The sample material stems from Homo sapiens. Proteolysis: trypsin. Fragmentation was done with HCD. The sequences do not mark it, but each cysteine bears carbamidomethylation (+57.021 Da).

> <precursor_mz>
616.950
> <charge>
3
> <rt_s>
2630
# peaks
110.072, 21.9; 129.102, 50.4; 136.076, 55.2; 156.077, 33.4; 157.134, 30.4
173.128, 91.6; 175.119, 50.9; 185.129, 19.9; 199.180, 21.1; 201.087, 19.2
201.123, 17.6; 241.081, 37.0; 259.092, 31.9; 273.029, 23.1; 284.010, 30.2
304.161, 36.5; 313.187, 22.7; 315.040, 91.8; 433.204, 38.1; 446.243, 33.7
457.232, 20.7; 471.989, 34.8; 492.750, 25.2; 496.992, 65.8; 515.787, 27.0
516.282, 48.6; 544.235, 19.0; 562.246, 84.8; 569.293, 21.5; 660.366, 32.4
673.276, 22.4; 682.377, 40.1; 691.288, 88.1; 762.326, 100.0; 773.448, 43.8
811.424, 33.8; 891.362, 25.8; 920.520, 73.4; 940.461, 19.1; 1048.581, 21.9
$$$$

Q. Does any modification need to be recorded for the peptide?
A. Yes, list deamidation on Q14.

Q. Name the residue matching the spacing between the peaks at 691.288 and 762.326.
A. The step is 71.038; alanine (A) has residue mass 71.037 and matches it.

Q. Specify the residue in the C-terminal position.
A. R = arginine.

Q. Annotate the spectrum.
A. 175.12 is y1 +R; 304.16 is y2 +Q[Deamidated]; 433.20 is y3 +E; 562.25 is y4 +E; 691.29 is y5 +E; 762.33 is y6 +A; 891.36 is y7 +E; 544.24 is y4-H2O; 673.28 is y5-H2O; 569.29 is b5-H2O; 682.38 is b6-H2O; 811.42 is b7-H2O; 940.46 is b8-H2O

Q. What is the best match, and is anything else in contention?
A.
* ESLKELEEEAEEEQ[Deamidated]R (prob. 99%)

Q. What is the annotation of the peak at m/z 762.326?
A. The signal at m/z 762.326 corresponds to y6, namely the last 6 residues (AEEEQR), charge 1+.

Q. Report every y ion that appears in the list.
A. y1, y2, y3, y4, y5, y6 and y7.

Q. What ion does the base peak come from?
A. The peak at m/z 762.326 is the ion y6, which here means the last 6 residues (AEEEQR), charge 1+.

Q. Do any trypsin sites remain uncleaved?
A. 1 found, after K4.